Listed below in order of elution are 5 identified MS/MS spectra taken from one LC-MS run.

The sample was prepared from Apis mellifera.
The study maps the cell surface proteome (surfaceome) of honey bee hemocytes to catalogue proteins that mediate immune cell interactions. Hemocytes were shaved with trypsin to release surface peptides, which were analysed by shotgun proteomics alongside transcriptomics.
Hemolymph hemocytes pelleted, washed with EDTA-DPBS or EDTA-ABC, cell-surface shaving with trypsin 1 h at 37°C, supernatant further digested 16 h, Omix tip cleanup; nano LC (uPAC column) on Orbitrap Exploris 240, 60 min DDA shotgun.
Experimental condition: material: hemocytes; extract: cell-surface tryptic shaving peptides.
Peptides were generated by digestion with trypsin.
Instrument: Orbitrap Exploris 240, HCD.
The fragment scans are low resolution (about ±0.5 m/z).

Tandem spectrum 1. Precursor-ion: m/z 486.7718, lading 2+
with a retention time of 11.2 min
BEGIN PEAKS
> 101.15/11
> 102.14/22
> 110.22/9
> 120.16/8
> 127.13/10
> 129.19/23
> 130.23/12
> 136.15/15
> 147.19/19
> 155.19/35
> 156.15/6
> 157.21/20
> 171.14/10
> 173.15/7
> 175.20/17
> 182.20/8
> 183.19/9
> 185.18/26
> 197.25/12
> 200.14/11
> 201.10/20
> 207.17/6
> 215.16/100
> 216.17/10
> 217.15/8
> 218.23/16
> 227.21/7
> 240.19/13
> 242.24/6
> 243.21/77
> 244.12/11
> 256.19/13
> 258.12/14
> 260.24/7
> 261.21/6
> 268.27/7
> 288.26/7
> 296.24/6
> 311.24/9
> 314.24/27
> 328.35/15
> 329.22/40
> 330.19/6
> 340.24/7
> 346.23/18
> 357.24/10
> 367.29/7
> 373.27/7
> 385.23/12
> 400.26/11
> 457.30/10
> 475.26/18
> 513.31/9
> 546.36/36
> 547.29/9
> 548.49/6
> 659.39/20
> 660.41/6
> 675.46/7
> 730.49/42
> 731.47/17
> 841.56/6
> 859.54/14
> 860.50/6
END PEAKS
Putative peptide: LEALAEQAK
Certainty: near certain, 99%
PTMs: none
Assigned peaks:
BEGIN PEAKS
> 101.15/11 <none>
> 102.14/22 <none>
> 110.22/9 <none>
> 120.16/8 <none>
> 127.13/10 <none>
> 129.19/23 <y_1-H2O>
> 130.23/12 <none>
> 136.15/15 <none>
> 147.19/19 <y_1>
> 155.19/35 <none>
> 156.15/6 <none>
> 157.21/20 <none>
> 171.14/10 <none>
> 173.15/7 <none>
> 175.20/17 <none>
> 182.20/8 <none>
> 183.19/9 <none>
> 185.18/26 <none>
> 197.25/12 <none>
> 200.14/11 <y_2-H2O>
> 201.10/20 <none>
> 207.17/6 <none>
> 215.16/100 <a_2>
> 216.17/10 <none>
> 217.15/8 <none>
> 218.23/16 <y_2>
> 227.21/7 <none>
> 240.19/13 <none>
> 242.24/6 <none>
> 243.21/77 <b_2>
> 244.12/11 <none>
> 256.19/13 <none>
> 258.12/14 <none>
> 260.24/7 <none>
> 261.21/6 <none>
> 268.27/7 <none>
> 288.26/7 <none>
> 296.24/6 <b_3-H2O>
> 311.24/9 <none>
> 314.24/27 <b_3>
> 328.35/15 <y_3-H2O>
> 329.22/40 <y_3-NH3>
> 330.19/6 <none>
> 340.24/7 <none>
> 346.23/18 <y_3>
> 357.24/10 <none>
> 367.29/7 <none>
> 373.27/7 <none>
> 385.23/12 <none>
> 400.26/11 <none>
> 457.30/10 <y_4-H2O>
> 475.26/18 <y_4>
> 513.31/9 <none>
> 546.36/36 <y_5>
> 547.29/9 <y_5 M+1>
> 548.49/6 <none>
> 659.39/20 <y_6>
> 660.41/6 <y_6 M+1>
> 675.46/7 <none>
> 730.49/42 <y_7>
> 731.47/17 <y_7 M+1>
> 841.56/6 <y_8-H2O>
> 859.54/14 <y_8>
> 860.50/6 <y_8 M+1>
END PEAKS

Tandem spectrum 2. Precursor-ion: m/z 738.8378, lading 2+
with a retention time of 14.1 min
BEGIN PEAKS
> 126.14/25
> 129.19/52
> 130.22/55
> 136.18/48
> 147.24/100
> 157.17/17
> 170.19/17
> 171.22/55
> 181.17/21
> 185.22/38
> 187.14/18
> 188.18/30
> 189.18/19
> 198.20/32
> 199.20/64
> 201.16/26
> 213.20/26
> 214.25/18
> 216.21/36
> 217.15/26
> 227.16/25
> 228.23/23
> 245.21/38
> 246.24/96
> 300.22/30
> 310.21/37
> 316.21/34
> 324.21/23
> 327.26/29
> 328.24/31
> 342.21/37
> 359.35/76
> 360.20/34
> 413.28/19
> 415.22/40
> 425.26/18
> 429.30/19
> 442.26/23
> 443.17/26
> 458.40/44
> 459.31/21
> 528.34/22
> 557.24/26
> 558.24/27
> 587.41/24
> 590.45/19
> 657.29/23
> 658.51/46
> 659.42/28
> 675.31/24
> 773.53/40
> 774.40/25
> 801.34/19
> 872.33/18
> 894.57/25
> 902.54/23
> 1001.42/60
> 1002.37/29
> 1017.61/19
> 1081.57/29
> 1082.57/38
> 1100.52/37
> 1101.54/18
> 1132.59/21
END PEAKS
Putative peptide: QSEDDEDAEVIVK
Certainty: near certain, 99%
PTMs: none
Assigned peaks:
BEGIN PEAKS
> 126.14/25 <none>
> 129.19/52 <y_1-H2O>
> 130.22/55 <none>
> 136.18/48 <none>
> 147.24/100 <y_1>
> 157.17/17 <none>
> 170.19/17 <none>
> 171.22/55 <none>
> 181.17/21 <none>
> 185.22/38 <none>
> 187.14/18 <none>
> 188.18/30 <a_2>
> 189.18/19 <none>
> 198.20/32 <b_2-H2O>
> 199.20/64 <b_2-NH3>
> 201.16/26 <none>
> 213.20/26 <none>
> 214.25/18 <none>
> 216.21/36 <b_2>
> 217.15/26 <none>
> 227.16/25 <none>
> 228.23/23 <none>
> 245.21/38 <none>
> 246.24/96 <y_2>
> 300.22/30 <none>
> 310.21/37 <none>
> 316.21/34 <none>
> 324.21/23 <none>
> 327.26/29 <b_3-H2O>
> 328.24/31 <b_3-NH3>
> 342.21/37 <none>
> 359.35/76 <y_3>
> 360.20/34 <none>
> 413.28/19 <none>
> 415.22/40 <none>
> 425.26/18 <none>
> 429.30/19 <none>
> 442.26/23 <b_4-H2O>
> 443.17/26 <b_4-NH3>
> 458.40/44 <y_4>
> 459.31/21 <none>
> 528.34/22 <none>
> 557.24/26 <b_5-H2O>
> 558.24/27 <b_5-NH3>
> 587.41/24 <y_5>
> 590.45/19 <none>
> 657.29/23 <none>
> 658.51/46 <y_6>
> 659.42/28 <none>
> 675.31/24 <none>
> 773.53/40 <y_7>
> 774.40/25 <y_7 M+1>
> 801.34/19 <b_7-H2O>
> 872.33/18 <b_8-H2O>
> 894.57/25 <none>
> 902.54/23 <y_8>
> 1001.42/60 <b_9-H2O>
> 1002.37/29 <none>
> 1017.61/19 <y_9>
> 1081.57/29 <none>
> 1082.57/38 <none>
> 1100.52/37 <b_10-H2O>
> 1101.54/18 <b_10-H2O M+1>
> 1132.59/21 <y_10>
END PEAKS

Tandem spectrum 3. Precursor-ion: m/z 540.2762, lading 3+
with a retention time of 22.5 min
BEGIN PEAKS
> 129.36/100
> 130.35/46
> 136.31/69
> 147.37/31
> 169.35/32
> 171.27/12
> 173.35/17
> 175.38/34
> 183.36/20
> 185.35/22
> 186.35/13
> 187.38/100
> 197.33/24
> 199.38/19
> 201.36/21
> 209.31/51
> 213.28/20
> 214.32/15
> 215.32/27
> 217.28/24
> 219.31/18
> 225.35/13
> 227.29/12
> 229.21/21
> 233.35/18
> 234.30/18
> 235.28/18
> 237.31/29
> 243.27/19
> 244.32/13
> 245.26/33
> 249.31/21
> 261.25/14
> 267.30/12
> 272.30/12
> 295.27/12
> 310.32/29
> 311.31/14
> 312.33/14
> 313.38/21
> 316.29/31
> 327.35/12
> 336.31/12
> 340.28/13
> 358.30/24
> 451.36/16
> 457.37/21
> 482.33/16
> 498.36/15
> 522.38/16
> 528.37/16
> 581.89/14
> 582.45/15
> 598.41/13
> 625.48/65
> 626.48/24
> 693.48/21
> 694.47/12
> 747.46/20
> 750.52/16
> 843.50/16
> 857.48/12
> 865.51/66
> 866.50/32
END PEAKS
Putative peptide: KLDELEEHPAFYK
Certainty: near certain, 99%
PTMs: none
Assigned peaks:
BEGIN PEAKS
> 129.36/100 <y_1-H2O>
> 130.35/46 <none>
> 136.31/69 <immonium Y>
> 147.37/31 <y_1>
> 169.35/32 <none>
> 171.27/12 <none>
> 173.35/17 <none>
> 175.38/34 <none>
> 183.36/20 <none>
> 185.35/22 <none>
> 186.35/13 <none>
> 187.38/100 <none>
> 197.33/24 <none>
> 199.38/19 <none>
> 201.36/21 <none>
> 209.31/51 <none>
> 213.28/20 <none>
> 214.32/15 <none>
> 215.32/27 <none>
> 217.28/24 <none>
> 219.31/18 <none>
> 225.35/13 <none>
> 227.29/12 <none>
> 229.21/21 <none>
> 233.35/18 <none>
> 234.30/18 <none>
> 235.28/18 <none>
> 237.31/29 <none>
> 243.27/19 <none>
> 244.32/13 <none>
> 245.26/33 <none>
> 249.31/21 <none>
> 261.25/14 <none>
> 267.30/12 <none>
> 272.30/12 <none>
> 295.27/12 <none>
> 310.32/29 <y_2>
> 311.31/14 <none>
> 312.33/14 <none>
> 313.38/21 <none>
> 316.29/31 <none>
> 327.35/12 <none>
> 336.31/12 <none>
> 340.28/13 <b_3-NH3>
> 358.30/24 <none>
> 451.36/16 <none>
> 457.37/21 <y_3>
> 482.33/16 <none>
> 498.36/15 <none>
> 522.38/16 <none>
> 528.37/16 <y_4>
> 581.89/14 <b_10++>
> 582.45/15 <none>
> 598.41/13 <none>
> 625.48/65 <y_5>
> 626.48/24 <y_5 M+1>
> 693.48/21 <none>
> 694.47/12 <none>
> 747.46/20 <none>
> 750.52/16 <none>
> 843.50/16 <none>
> 857.48/12 <b_7>
> 865.51/66 <none>
> 866.50/32 <none>
END PEAKS

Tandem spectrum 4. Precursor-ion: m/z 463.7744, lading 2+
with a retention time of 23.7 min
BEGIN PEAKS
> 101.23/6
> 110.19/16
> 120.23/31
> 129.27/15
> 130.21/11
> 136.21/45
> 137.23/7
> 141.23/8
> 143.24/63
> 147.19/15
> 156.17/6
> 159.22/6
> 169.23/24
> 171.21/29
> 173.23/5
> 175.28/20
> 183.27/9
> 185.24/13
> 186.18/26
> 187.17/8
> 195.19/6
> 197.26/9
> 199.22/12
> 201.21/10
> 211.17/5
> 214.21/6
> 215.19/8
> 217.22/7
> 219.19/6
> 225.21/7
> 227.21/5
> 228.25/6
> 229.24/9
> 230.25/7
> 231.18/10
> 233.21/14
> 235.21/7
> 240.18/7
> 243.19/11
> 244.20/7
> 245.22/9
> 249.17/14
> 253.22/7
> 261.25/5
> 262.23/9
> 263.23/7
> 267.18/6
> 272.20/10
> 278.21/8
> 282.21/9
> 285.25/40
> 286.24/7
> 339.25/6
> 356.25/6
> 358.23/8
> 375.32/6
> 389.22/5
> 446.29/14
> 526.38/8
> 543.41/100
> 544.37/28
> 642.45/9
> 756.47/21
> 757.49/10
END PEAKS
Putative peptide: GINVPALSR
Certainty: near certain, 99%
PTMs: none
Assigned peaks:
BEGIN PEAKS
> 101.23/6 <none>
> 110.19/16 <none>
> 120.23/31 <none>
> 129.27/15 <none>
> 130.21/11 <none>
> 136.21/45 <none>
> 137.23/7 <none>
> 141.23/8 <none>
> 143.24/63 <a_2>
> 147.19/15 <none>
> 156.17/6 <none>
> 159.22/6 <none>
> 169.23/24 <none>
> 171.21/29 <b_2>
> 173.23/5 <none>
> 175.28/20 <y_1>
> 183.27/9 <none>
> 185.24/13 <none>
> 186.18/26 <none>
> 187.17/8 <none>
> 195.19/6 <none>
> 197.26/9 <none>
> 199.22/12 <none>
> 201.21/10 <none>
> 211.17/5 <none>
> 214.21/6 <none>
> 215.19/8 <none>
> 217.22/7 <none>
> 219.19/6 <none>
> 225.21/7 <none>
> 227.21/5 <none>
> 228.25/6 <none>
> 229.24/9 <none>
> 230.25/7 <none>
> 231.18/10 <none>
> 233.21/14 <none>
> 235.21/7 <none>
> 240.18/7 <none>
> 243.19/11 <none>
> 244.20/7 <none>
> 245.22/9 <y_2-NH3>
> 249.17/14 <none>
> 253.22/7 <none>
> 261.25/5 <none>
> 262.23/9 <y_2>
> 263.23/7 <none>
> 267.18/6 <b_3-H2O>
> 272.20/10 <y_5++>
> 278.21/8 <none>
> 282.21/9 <none>
> 285.25/40 <b_3>
> 286.24/7 <none>
> 339.25/6 <none>
> 356.25/6 <none>
> 358.23/8 <none>
> 375.32/6 <y_3>
> 389.22/5 <none>
> 446.29/14 <y_4>
> 526.38/8 <y_5-NH3>
> 543.41/100 <y_5>
> 544.37/28 <y_5 M+1>
> 642.45/9 <y_6>
> 756.47/21 <y_7>
> 757.49/10 <y_7 M+1>
END PEAKS

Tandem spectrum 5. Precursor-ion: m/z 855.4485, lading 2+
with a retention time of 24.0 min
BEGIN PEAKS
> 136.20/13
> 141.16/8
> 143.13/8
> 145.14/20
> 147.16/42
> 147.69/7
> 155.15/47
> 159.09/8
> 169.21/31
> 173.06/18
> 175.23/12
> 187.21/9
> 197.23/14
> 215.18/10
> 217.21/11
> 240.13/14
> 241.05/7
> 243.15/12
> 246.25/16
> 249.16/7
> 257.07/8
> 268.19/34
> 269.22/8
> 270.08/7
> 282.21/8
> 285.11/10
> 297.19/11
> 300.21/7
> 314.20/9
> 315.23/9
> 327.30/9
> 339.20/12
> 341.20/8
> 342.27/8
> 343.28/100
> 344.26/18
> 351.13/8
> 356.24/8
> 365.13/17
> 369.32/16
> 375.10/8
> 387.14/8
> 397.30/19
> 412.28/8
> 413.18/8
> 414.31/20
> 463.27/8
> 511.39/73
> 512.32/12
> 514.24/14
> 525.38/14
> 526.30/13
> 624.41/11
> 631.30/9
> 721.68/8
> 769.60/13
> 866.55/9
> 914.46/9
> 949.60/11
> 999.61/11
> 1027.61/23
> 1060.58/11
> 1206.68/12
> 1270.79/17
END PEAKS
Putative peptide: TAPGIEQM[+15.9949]QNLPAPVK
Certainty: near certain, 99%
PTMs: oxidation on M8
Assigned peaks:
BEGIN PEAKS
> 136.20/13 <none>
> 141.16/8 <none>
> 143.13/8 <none>
> 145.14/20 <a_2>
> 147.16/42 <y_1>
> 147.69/7 <none>
> 155.15/47 <b_2-H2O>
> 159.09/8 <none>
> 169.21/31 <none>
> 173.06/18 <b_2>
> 175.23/12 <none>
> 187.21/9 <none>
> 197.23/14 <none>
> 215.18/10 <none>
> 217.21/11 <none>
> 240.13/14 <none>
> 241.05/7 <none>
> 243.15/12 <none>
> 246.25/16 <y_2>
> 249.16/7 <none>
> 257.07/8 <none>
> 268.19/34 <none>
> 269.22/8 <none>
> 270.08/7 <none>
> 282.21/8 <none>
> 285.11/10 <none>
> 297.19/11 <none>
> 300.21/7 <none>
> 314.20/9 <none>
> 315.23/9 <none>
> 327.30/9 <b_4>
> 339.20/12 <none>
> 341.20/8 <none>
> 342.27/8 <none>
> 343.28/100 <y_3>
> 344.26/18 <none>
> 351.13/8 <none>
> 356.24/8 <none>
> 365.13/17 <none>
> 369.32/16 <none>
> 375.10/8 <none>
> 387.14/8 <none>
> 397.30/19 <y_4-NH3>
> 412.28/8 <a_5>
> 413.18/8 <none>
> 414.31/20 <y_4>
> 463.27/8 <none>
> 511.39/73 <y_5>
> 512.32/12 <y_5 M+1>
> 514.24/14 <none>
> 525.38/14 <none>
> 526.30/13 <none>
> 624.41/11 <y_6>
> 631.30/9 <none>
> 721.68/8 <none>
> 769.60/13 <y_14++>
> 866.55/9 <y_8>
> 914.46/9 <none>
> 949.60/11 <none>
> 999.61/11 <none>
> 1027.61/23 <none>
> 1060.58/11 <none>
> 1206.68/12 <none>
> 1270.79/17 <y_11>
END PEAKS